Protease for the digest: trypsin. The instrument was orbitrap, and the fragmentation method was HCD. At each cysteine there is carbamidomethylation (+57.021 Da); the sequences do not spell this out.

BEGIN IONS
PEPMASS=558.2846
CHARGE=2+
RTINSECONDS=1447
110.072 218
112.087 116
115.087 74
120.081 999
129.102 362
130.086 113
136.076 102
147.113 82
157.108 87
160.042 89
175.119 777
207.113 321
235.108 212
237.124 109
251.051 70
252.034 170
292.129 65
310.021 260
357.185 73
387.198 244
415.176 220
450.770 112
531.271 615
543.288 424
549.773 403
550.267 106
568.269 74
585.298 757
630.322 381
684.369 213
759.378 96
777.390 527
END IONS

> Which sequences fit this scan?
RAEIDVPCR, probability 95%

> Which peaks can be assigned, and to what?
175.12 -> y1 +R | 531.27 -> y4 +VPC | 759.38 -> y6 +ID | 357.19 -> b3 +RAE | 585.30 -> b5 +ID | 684.37 -> b6 +V | 157.11 -> y1-H2O | 415.18 -> y3-NH3 | 568.27 -> b5-NH3 | 549.77 -> parent-NH3^2 | 112.09 -> imm(R-NH3)